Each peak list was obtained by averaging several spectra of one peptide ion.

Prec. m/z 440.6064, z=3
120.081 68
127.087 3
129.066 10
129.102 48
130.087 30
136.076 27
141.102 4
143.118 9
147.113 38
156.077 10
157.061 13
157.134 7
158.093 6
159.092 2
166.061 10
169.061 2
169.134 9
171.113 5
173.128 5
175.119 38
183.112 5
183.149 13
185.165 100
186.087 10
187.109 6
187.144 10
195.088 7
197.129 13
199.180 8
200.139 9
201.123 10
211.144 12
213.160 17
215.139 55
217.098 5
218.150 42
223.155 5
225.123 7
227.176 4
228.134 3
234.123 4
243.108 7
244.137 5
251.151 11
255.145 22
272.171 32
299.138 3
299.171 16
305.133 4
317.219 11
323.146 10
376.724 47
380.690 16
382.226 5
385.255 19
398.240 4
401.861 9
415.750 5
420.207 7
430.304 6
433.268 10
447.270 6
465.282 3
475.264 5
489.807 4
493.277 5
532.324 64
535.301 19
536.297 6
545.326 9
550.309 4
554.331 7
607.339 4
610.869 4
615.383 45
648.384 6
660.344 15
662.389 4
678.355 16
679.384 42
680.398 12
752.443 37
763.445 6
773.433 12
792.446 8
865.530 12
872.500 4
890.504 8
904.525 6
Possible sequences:
- VIELLHGQLVAK (secure, 99%)
Formula: C61H106N16O16 | Bonds covered: 10 of 11
Fragment matches: y1-H2O (129.102); y1-NH3 (130.087); y1 (147.113); a2 (185.165); y2-H2O (200.139); y2-NH3 (201.123); b2 (213.160); y2 (218.150); internal-GQL (299.171); y3 (317.219); internal-HGQ (323.146); y7++ (376.724); internal-GQLV (398.240); y4 (430.304); y8++ (433.268); y9++ (489.807); internal-ELLH (493.277); y10-H2O++ (545.326); y10++ (554.331); y11++ (610.869); y6 (615.383); y7 (752.443); y8 (865.530); b8-H2O (872.500); b8 (890.504)

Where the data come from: Sample source (organism): Escherichia coli. MS/MS fragmentation: HCD.